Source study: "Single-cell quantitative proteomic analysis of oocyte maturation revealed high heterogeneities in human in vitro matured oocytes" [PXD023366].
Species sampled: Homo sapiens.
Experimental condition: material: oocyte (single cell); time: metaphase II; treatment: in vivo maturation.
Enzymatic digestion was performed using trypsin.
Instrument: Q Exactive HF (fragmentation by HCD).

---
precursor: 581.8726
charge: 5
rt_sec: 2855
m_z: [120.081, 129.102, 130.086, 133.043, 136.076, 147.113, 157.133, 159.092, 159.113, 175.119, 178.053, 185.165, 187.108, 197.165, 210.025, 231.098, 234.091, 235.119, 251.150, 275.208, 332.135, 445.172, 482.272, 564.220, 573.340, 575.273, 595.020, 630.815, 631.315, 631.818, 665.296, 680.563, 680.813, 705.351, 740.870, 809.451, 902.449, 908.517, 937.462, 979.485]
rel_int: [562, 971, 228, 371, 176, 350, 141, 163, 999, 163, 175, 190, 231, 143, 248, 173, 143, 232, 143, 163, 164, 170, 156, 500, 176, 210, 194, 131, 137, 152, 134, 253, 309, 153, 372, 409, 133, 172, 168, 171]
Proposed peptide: SVTEIHLYFEEEVKQEEC[+57.0215]DHLDR
Certainty: 60%
Assignments: 175.119 y1, 665.296 y10(2+), 187.108 b2, 159.113 a2, 120.081 imm F, 133.043 imm C(cam), 136.076 imm Y